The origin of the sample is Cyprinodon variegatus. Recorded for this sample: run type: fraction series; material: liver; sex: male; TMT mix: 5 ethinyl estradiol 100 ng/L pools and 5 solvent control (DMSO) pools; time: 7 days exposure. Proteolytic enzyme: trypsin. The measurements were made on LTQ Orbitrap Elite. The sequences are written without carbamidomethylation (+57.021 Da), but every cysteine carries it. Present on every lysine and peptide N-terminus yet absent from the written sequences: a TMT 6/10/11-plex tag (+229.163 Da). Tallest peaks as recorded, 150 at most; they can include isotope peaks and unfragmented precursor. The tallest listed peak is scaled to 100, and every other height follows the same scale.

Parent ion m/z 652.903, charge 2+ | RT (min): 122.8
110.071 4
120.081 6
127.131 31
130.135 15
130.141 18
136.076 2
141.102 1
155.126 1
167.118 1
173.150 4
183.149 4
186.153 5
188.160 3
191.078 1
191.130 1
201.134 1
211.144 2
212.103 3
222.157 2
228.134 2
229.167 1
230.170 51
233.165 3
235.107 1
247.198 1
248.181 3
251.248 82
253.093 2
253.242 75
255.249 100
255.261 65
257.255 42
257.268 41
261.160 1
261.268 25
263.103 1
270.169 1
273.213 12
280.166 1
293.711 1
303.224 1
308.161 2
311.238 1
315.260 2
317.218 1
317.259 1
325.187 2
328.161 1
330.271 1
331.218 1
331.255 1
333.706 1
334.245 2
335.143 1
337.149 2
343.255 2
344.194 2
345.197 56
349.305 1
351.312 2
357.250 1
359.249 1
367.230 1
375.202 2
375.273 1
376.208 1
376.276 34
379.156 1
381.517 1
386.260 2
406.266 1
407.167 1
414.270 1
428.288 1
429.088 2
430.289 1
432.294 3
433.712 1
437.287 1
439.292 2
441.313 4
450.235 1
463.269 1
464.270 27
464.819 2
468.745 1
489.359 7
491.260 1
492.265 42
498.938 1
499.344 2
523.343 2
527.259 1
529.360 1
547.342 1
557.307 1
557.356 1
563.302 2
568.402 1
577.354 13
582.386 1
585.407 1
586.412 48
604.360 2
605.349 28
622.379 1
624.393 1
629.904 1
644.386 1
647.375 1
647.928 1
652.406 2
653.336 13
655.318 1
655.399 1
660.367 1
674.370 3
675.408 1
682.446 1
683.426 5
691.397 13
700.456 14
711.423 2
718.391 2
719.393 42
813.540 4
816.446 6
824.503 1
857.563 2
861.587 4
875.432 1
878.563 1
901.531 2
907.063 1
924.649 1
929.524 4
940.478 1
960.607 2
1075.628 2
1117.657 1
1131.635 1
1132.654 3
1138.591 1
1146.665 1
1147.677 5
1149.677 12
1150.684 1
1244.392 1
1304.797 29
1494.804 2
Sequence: DFLNPIK
Confidence: 0.99
PTMs: only the fixed ones
Theoretical neutral mass: 1303.7906 Da
Matched intensity: 45%
Bond coverage: 6 of 6
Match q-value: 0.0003
From protein: inorganic diphosphatase (A0A3Q2E7E2)
Species: Cyprinodon variegatus
Stretches of unproven order: none
Explained peaks: b1 at 345.197 | intact tag at 230.170 | y3 at 586.412 | b4 at 719.393 | b2 at 492.265 | y1 at 376.276 | reporter ion at 127.131 | precursor at 1304.797 | b3 at 605.349 | a2 at 464.270 | reporter ion at 130.141 | reporter ion at 130.135 | y4 at 700.456 | a4 at 691.397 | a3 at 577.354 | y2 at 489.359 | immonium F at 120.081 | b5 at 816.446 | y4-NH3 at 683.426 | y5 at 813.540 | b6 at 929.524 | a6 at 901.531 | int(FLN) at 375.202 | y6 at 960.607 | int(LNP) at 325.187 | precursor-NH3++ at 644.386 | y4-H2O at 682.446 | y3-H2O at 568.402 | int(FLN) isotope at 376.208 | y1-NH3 at 359.249